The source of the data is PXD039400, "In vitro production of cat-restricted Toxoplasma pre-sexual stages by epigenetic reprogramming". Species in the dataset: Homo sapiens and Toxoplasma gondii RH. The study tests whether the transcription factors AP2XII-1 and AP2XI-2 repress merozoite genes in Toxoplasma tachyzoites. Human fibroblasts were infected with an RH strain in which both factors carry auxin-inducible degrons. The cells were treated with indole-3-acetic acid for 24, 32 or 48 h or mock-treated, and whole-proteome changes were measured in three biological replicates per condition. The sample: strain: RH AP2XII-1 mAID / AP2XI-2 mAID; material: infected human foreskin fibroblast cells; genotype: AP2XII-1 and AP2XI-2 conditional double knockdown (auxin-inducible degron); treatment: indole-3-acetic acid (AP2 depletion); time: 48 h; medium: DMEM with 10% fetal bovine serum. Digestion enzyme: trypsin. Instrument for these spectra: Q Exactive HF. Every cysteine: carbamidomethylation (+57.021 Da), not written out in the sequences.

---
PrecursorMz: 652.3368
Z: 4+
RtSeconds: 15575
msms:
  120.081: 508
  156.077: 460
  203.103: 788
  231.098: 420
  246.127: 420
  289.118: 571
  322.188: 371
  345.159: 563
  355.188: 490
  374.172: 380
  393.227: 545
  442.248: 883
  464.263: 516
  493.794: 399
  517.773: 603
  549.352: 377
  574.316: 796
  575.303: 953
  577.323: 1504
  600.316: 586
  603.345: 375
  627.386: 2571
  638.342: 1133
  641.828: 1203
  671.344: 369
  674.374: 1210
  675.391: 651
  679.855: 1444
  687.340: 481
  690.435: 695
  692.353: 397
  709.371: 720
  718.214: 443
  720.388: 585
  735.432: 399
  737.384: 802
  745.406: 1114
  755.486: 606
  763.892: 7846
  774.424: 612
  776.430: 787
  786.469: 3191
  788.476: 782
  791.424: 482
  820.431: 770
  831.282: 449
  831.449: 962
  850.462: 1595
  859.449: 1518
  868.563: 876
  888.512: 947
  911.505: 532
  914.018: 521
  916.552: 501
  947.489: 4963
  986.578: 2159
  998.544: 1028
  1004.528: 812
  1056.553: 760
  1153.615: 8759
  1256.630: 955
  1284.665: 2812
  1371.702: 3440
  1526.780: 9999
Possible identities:
- TECLAALAHLPFEPNVRPSLFSH [0.90]
Mods: only the fixed ones; Error: +2.7 ppm; Specificity: one end was not made by the enzyme
What each peak is:
mz,ion
120.081,imm(F)
156.077,y1
203.103,a2
231.098,b2
322.188,int. LAH
345.159,int. CLA
374.172,int. PFE
393.227,int. ALAH
641.828,y11++
687.340,y6
763.892,y13++
820.431,y14++
1056.553,y9
1153.615,y10
1526.780,y13